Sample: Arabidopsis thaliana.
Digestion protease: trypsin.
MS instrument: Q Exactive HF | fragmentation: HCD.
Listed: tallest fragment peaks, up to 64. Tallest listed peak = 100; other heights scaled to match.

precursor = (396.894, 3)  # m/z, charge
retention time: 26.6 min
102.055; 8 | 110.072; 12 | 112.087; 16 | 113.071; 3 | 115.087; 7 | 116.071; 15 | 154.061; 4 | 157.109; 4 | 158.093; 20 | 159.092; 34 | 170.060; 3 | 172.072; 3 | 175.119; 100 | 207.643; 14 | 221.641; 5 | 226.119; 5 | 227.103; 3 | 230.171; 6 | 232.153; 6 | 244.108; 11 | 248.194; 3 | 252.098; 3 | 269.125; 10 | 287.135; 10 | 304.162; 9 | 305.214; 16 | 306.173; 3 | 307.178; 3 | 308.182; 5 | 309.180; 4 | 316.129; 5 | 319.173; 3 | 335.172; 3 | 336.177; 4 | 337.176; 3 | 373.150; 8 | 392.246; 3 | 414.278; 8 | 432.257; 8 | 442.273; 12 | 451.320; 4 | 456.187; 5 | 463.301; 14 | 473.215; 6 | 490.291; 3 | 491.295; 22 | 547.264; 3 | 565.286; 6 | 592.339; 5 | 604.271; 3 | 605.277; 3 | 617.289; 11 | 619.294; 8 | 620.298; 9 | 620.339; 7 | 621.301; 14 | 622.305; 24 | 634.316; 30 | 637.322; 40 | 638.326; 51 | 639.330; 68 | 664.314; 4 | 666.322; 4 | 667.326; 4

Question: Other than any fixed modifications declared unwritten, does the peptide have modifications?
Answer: The answer is yes: a TMTpro tag on the N-terminus.

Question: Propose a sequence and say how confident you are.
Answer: [+304.2071]-HLSDLSGR, probability 0.95

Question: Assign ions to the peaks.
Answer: [(175.119, "y_1"), (319.173, "y_3"), (432.257, "y_4"), (634.316, "y_6"), (442.273, "b_1"), (221.641, "b_1²⁺"), (157.109, "y_1-H2O"), (158.093, "y_1-NH3"), (617.289, "y_6-NH3"), (414.278, "a_1"), (110.072, "imm H"), (112.087, "imm R-NH3"), (305.214, "cleaved tag")]

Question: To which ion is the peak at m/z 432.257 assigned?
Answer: The peak at m/z 432.257 is assigned to y_4, which represents the last 4 residues (LSGR), charge 1+.

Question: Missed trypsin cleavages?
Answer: There are none.

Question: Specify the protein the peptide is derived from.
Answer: Cytosolic enolase 3 (ENO3, Q9ZW34), residues 175 to 182; number of other genes with the same peptide: 2.

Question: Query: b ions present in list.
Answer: b1.